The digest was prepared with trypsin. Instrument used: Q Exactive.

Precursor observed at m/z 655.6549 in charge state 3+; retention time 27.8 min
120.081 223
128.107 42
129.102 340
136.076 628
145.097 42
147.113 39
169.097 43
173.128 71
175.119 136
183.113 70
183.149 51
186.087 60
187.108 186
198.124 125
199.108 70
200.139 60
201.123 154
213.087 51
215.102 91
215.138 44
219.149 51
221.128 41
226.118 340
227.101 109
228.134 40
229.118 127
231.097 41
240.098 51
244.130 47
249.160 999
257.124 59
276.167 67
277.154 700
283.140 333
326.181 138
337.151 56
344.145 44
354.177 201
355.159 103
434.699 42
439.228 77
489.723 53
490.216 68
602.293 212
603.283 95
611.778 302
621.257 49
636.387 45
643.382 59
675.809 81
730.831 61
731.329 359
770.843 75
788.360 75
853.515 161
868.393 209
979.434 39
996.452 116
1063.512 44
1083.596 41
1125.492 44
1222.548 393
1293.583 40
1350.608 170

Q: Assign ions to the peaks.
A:
175.119  y1 +R
276.167  y2 +T
439.228  y3 +Y
602.293  y4 +Y
731.329  y5 +E
868.393  y6 +H
434.699  y6++
996.452  y7 +Q
1125.492  y8 +E
1222.548  y9 +P
611.778  y9++
1293.583  y10 +A
1350.608  y11 +G
675.809  y11++
788.360  y13++ +PQ
277.154  b2 +IY
979.434  y7-NH3
489.723  y7-H2O++
490.216  y7-NH3++
730.831  y12-H2O++
249.160  a2
169.097  int(AP)
186.087  int(QG)
198.124  int(PQ-CO)
199.108  int(PE-CO)
226.118  int(PQ)
227.101  int(PE)
257.124  int(QGA)
283.140  int(PQG)
337.151  int(PEQ-H2O)
354.177  int(PQGA)
355.159  int(PEQ)
621.257  int(PEQHE)
136.076  Y immonium

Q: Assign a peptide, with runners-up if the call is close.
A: IYIPQGAPEQHEYYTR
Confidence in the match: secure, 99%